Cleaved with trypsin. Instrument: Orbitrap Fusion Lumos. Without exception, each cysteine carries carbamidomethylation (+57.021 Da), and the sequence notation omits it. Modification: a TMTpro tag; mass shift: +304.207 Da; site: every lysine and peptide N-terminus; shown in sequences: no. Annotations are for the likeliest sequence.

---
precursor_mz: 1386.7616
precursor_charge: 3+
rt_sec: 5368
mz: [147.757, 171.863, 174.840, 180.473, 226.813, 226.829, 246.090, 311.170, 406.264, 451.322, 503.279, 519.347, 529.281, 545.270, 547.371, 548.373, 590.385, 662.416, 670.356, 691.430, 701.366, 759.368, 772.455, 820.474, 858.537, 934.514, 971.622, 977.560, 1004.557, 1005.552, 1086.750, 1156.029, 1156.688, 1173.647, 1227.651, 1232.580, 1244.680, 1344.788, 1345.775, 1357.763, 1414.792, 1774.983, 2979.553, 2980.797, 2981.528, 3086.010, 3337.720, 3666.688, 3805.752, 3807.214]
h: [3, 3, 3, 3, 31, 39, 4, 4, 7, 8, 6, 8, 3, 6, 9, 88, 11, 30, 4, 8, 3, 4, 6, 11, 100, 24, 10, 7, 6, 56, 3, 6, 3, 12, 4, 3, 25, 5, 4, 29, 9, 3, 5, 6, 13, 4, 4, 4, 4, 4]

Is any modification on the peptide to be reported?
No, nothing to report.

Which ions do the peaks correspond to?
int(NM) at 246.090, int(PVN) at 311.170, b1 at 406.264, y1 at 451.322, b2 at 519.347, int(PYVQG) at 545.270, y2 at 548.373, b3 at 590.385, y3 at 662.416, b4 at 691.430, b5 at 820.474, y5 at 858.537, b6 at 934.514, y6 at 971.622, a7 at 977.560, b7 at 1005.552, y8 at 1156.688, b9 at 1173.647, b10-NH3 at 1227.651, b10 at 1244.680, y10 at 1344.788, b11 at 1357.763, b12 at 1414.792

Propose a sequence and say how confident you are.
TIATENAPAAIGPYVQGVDLGNMIITSGQIPVNPK (confident, 99%)

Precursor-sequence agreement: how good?
-1.5 ppm, based on a calculated m/z of 1386.7637.

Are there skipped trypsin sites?
No, none.